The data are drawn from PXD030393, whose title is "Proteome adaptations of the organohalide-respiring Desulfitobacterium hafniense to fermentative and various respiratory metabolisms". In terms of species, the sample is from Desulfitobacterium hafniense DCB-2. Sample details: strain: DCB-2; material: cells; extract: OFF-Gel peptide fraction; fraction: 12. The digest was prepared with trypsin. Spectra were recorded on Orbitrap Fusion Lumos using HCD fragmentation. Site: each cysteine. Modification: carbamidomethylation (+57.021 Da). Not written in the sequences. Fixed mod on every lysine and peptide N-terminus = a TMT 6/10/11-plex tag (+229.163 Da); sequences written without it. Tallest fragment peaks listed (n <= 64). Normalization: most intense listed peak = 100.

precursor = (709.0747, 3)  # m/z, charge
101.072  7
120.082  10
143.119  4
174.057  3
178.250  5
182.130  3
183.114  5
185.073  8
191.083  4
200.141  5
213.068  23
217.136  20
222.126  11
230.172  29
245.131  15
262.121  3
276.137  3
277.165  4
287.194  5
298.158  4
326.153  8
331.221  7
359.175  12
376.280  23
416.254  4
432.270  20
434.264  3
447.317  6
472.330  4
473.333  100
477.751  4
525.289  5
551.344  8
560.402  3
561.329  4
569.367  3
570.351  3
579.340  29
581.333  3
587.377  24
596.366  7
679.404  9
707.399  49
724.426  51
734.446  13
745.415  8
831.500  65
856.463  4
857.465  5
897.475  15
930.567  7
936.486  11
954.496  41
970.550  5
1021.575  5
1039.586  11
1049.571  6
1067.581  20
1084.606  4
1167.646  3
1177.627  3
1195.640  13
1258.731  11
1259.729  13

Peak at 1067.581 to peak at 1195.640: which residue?
The observed gap, 128.059, agrees with the residue mass of glutamine (Q), 128.059.

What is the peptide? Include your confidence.
TTFQW[Trp->Kynurenin]GIQVPFNPK - 90%

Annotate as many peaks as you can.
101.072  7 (immonium Q)
120.082  10 (immonium F)
143.119  4 (unknown)
174.057  3 (unknown)
178.250  5 (unknown)
182.130  3 (unknown)
183.114  5 (unknown)
185.073  8 (unknown)
191.083  4 (unknown)
200.141  5 (unknown)
213.068  23 (unknown)
217.136  20 (internal PF-CO)
222.126  11 (unknown)
230.172  29 (intact tag)
245.131  15 (internal PF)
262.121  3 (internal FN)
276.137  3 (internal FQ)
277.165  4 (unknown)
287.194  5 (unknown)
298.158  4 (unknown)
326.153  8 (unknown)
331.221  7 (b1)
359.175  12 (internal PFN)
376.280  23 (y1)
416.254  4 (y5²⁺)
432.270  20 (b2)
434.264  3 (unknown)
447.317  6 (unknown)
472.330  4 (unknown)
473.333  100 (y2)
477.751  4 (unknown)
525.289  5 (unknown)
551.344  8 (a3)
560.402  3 (unknown)
561.329  4 (b3-H2O)
569.367  3 (y3-H2O)
570.351  3 (y3-NH3)
579.340  29 (b3)
581.333  3 (unknown)
587.377  24 (y3)
596.366  7 (unknown)
679.404  9 (a4)
707.399  49 (b4)
724.426  51 (unknown)
734.446  13 (y4)
745.415  8 (unknown)
831.500  65 (y5)
856.463  4 (unknown)
857.465  5 (unknown)
897.475  15 (b5)
930.567  7 (y6)
936.486  11 (b6-H2O)
954.496  41 (b6)
970.550  5 (unknown)
1021.575  5 (unknown)
1039.586  11 (a7)
1049.571  6 (b7-H2O)
1067.581  20 (b7)
1084.606  4 (unknown)
1167.646  3 (a8)
1177.627  3 (b8-H2O)
1195.640  13 (b8)
1258.731  11 (unknown)
1259.729  13 (unknown)

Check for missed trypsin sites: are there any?
No, none.

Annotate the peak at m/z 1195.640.
That's b8 at m/z 1195.640, in other words the first 8 residues (TTFQWGIQ), charge 1+.

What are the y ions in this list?
y1, y2, y3, y4, y5 and y6.